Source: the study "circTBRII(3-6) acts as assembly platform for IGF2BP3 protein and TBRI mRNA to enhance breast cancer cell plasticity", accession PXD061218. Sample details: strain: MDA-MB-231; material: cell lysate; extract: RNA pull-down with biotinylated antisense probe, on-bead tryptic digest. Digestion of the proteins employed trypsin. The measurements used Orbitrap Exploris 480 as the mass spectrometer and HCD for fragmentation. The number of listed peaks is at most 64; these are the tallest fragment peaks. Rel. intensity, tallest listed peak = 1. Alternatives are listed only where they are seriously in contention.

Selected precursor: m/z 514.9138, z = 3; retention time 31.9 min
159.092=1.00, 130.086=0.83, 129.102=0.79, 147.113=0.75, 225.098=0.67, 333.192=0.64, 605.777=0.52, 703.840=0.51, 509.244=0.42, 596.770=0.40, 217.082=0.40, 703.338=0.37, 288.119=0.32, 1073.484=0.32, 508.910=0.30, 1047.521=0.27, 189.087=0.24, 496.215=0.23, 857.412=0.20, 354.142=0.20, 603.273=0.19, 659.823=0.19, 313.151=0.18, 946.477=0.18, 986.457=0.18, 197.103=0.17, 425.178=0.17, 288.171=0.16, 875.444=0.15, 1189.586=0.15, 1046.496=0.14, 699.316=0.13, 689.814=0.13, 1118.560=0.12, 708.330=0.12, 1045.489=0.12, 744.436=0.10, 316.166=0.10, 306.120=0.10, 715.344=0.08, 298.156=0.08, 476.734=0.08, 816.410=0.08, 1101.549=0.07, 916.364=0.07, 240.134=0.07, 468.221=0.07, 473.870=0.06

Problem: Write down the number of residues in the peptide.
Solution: The peptide has 13 residues.

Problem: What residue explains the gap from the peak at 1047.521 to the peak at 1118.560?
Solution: Subtraction gives 71.039, which matches the residue mass of alanine (A) (71.037).

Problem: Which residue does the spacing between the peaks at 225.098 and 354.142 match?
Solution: Observed 129.044, residue mass 129.043, matched to glutamate (E).

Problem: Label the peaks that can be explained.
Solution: 129.102: y1-H2O, 130.086: y1-NH3, 147.113: y1, 159.092: W immonium, 189.087: int SE-CO, 197.103: a2, 217.082: int SE, 225.098: b2, 288.119: int SEA, 316.166: y2-NH3, 333.192: y2, 354.142: b3, 425.178: b4, 468.221: b9-NH3++, 476.734: b9++, 496.215: b5, 508.910: precursor-H2O+++, 509.244: precursor-NH3+++, 596.770: b11-H2O++, 605.777: b11++, 659.823: y11++, 689.814: b12-H2O++, 703.338: y12++, 703.840: y12++ M+1, 875.444: y6, 946.477: y7, 1047.521: y8, 1118.560: y9, 1189.586: y10

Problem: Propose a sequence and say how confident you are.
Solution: HSEAATAQREEWK (confidence 0.99)